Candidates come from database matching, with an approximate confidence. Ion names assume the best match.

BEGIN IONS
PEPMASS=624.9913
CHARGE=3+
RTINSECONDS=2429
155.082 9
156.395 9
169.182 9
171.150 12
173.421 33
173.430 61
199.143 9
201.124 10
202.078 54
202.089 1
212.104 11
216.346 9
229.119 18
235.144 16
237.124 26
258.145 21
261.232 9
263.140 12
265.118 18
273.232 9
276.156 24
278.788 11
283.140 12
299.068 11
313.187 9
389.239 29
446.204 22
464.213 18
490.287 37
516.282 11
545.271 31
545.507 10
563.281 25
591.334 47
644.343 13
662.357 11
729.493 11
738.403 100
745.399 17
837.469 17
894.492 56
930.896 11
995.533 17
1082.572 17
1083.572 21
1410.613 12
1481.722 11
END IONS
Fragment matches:
171.150 → VV-CO internal
199.143 → VV internal
201.124 → VE-CO internal
229.119 → VE internal
235.144 → YV-CO internal
237.124 → TY-CO internal
258.145 → y2-H2O
263.140 → YV internal
265.118 → TY internal
276.156 → y2
283.140 → b4-H2O
389.239 → y3
446.204 → b5-H2O
464.213 → b5
490.287 → y4
545.271 → b6-H2O
563.281 → b6
591.334 → y5
644.343 → b7-H2O
662.357 → b7
738.403 → y6
837.469 → y7
894.492 → y8
995.533 → y9
1082.572 → y10
1083.572 → y10 isotope
Best candidate: AGATYVVESTGVFTTIEK
Estimated probability: 0.99
Modifications: none
Chemical formula: C84H133N19O29
Mass error: +0.2 ppm
Bonds covered: 12 of 17
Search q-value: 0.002
Observed mass: 1871.952 Da
Order not shown by the fragments: A1-Y5, E17-K18

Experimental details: Proteolysis was carried out with trypsin. Instrument: Orbitrap Fusion, HCD.